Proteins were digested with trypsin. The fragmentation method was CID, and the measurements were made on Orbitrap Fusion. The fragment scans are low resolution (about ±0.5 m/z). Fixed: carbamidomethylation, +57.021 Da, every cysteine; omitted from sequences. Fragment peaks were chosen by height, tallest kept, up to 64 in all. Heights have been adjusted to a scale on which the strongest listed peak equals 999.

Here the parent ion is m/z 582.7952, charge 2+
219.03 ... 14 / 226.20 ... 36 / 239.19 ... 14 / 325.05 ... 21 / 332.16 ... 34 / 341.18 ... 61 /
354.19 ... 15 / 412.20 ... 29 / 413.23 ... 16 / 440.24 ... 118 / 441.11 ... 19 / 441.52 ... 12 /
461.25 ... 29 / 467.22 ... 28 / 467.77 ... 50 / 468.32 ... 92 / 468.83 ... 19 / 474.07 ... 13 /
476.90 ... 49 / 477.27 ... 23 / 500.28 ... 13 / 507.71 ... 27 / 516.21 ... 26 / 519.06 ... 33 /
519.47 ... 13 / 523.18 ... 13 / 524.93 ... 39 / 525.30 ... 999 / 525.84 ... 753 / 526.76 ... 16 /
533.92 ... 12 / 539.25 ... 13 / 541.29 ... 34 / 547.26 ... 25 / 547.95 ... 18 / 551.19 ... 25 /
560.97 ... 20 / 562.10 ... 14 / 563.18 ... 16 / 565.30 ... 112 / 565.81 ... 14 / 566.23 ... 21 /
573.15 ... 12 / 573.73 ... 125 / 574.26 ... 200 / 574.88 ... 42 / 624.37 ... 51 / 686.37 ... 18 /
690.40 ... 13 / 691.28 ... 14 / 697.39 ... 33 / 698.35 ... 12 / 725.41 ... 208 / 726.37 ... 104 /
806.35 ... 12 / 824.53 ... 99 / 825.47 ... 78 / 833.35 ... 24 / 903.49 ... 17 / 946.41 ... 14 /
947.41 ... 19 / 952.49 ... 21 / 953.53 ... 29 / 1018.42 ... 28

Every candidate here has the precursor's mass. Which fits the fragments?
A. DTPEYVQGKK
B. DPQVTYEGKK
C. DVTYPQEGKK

The answer is B.

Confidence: confident, 99%
Fragment ions:
- 525.30: y9++
- 725.41: y6+
- 573.73: precursor-H2O++
- 440.24: b4+
- 726.37: y6+ iso1
- 824.53: y7+
- 341.18: b3+
- 624.37: y5+
- 476.90: y8++
- 541.29: b5+
- 332.16: y3+
- 412.20: a4+
- 461.25: y4+
- 1018.42: b9+
- 833.35: b7+
- 952.49: y8+
- 441.11: b4+ iso1